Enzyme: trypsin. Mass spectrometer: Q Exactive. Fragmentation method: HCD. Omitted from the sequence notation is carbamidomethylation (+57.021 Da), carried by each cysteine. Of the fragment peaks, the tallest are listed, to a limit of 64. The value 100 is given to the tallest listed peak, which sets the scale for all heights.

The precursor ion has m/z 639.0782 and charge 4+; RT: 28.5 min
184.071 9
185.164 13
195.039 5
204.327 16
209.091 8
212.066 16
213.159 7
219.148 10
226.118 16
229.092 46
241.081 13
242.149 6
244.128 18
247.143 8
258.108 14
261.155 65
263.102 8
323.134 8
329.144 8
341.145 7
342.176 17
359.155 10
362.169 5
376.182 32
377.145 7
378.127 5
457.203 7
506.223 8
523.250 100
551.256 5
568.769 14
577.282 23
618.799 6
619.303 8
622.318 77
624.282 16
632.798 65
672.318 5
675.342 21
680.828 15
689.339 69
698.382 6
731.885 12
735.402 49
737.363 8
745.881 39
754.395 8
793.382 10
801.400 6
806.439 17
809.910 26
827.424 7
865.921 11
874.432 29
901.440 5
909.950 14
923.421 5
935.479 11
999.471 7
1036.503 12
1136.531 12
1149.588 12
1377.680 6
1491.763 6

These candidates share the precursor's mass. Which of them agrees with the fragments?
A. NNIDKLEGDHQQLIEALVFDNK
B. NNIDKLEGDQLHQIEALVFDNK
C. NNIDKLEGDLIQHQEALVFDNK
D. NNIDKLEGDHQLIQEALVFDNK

It's D: NNIDKLEGDHQLIQEALVFDNK.

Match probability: 0.99
Fragment ions: y2 at 261.155 | y3 at 376.182 | y4 at 523.250 | y5 at 622.318 | y6 at 735.402 | y7 at 806.439 | y8 at 935.479 | b2 at 229.092 | b3 at 342.176 | b4 at 457.203 | b6 at 698.382 | b7 at 827.424 | b9 at 999.471 | b10 at 1136.531 | b10++ at 568.769 | b11++ at 632.798 | b12 at 1377.680 | b12++ at 689.339 | b13++ at 745.881 | b14++ at 809.910 | b15++ at 874.432 | b16++ at 909.950 | y2-NH3 at 244.128 | y3-NH3 at 359.155 | y4-NH3 at 506.223 | b2-NH3 at 212.066 | b11-NH3++ at 624.282 | b12-NH3++ at 680.828 | b13-NH3++ at 737.363 | b14-NH3++ at 801.400 | b15-NH3++ at 865.921 | b16-NH3++ at 901.440 | int(LV-CO) at 185.164 | int(LV) at 213.159 | int(VF-CO) at 219.148 | int(QL) at 242.149 | int(VF) at 247.143 | int(QE) at 258.108 | int(FD) at 263.102 | int(QEA) at 329.144 | int(VFD) at 362.169 | int(FDN) at 377.145